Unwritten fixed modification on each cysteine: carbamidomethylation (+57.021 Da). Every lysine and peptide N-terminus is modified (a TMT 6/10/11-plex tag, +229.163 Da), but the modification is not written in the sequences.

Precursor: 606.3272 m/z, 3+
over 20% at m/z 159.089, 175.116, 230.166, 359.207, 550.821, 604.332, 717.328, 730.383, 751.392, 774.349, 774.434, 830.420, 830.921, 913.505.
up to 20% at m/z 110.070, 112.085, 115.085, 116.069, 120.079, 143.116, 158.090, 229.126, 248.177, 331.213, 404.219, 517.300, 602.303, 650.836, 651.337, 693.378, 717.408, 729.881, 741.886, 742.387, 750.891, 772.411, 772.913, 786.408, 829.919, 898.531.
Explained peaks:
mz,ion
175.12,y1
404.22,y4
517.30,y5
604.33,y6
717.41,y7
774.43,y8
550.82,y11++
729.88,y14++
359.21,b1
602.30,b3
717.33,b4
774.35,b5
650.84,b10++
750.89,b12++
786.41,b13++
158.09,y1-NH3
229.13,y2-NH3
913.51,y9-NH3
741.89,b12-H2O++
331.21,a1
112.09,imm(R-NH3)
159.09,imm(W)
230.17,tag ion
651.34,b10++ iso1
730.38,y14++ iso1
742.39,b12-H2O++ iso1
751.39,b12++ iso1
Putative peptide: EWGDGIRGLSLSAAR (prob. 0.99)
Chemical formula: C76[13C]4H130N23[15N]O24 | Monoisotopic mass: 1815.9794 Da | Error: -10.8 ppm | Cleavages seen: 12 of 14 | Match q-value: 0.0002 | Observed mass: 1815.960 Da | Residues the ladder does not order: W2-G3, I6-R7

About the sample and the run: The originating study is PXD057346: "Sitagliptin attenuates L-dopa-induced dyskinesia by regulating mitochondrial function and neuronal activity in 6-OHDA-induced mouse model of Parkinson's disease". Taxon: Mus musculus. Sample conditions: run type: fraction series; material: striatum; mixed conditions: vehicle + L-dopa and sitagliptin + L-dopa; fraction: fraction 07. Digestion enzyme: trypsin. The instrument in this experiment was Orbitrap Exploris 240; ions were fragmented by HCD.